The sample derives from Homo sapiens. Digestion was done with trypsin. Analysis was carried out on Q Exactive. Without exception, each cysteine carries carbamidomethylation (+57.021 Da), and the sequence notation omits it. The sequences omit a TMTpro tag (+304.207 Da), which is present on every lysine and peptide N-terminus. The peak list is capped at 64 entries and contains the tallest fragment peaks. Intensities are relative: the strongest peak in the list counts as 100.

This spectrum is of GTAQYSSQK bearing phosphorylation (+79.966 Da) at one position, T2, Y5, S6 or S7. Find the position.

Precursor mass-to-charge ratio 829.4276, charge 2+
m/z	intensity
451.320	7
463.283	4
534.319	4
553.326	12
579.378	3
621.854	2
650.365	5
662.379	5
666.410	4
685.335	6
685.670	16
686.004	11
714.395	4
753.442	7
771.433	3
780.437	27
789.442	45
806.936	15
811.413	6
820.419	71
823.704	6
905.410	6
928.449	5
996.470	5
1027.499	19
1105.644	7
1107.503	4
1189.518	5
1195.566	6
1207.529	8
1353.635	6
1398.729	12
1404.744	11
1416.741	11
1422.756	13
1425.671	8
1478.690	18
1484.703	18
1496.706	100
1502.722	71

The modified site is Y5, giving GTAQY(ph)SSQK. The ion evidence from y_4+ at 753.442 and b_5+ at 905.410 matches a modified Y5 and not a modification on S6. y_3+ at 666.410, y_4+ at 753.442 and b_5+ at 905.410 can be explained by Y5 but not by S7. The fragment evidence, b_4+ at 662.379, y_5+ at 996.470 and y_7+ at 1195.566, agrees with Y5 but not with T2.

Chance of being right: 99%
Peak assignments: 451.320 (y_1+), 579.378 (y_2+), 666.410 (y_3+), 753.442 (y_4+), 996.470 (y_5+), 1195.566 (y_7+), 463.283 (b_2+), 534.319 (b_3+), 662.379 (b_4+), 905.410 (b_5+), 1207.529 (b_8+), 1107.503 (y_6-NH3+), 1189.518 (b_8-H2O+), 780.437 (p-H3PO4++), 820.419 (p-H2O++)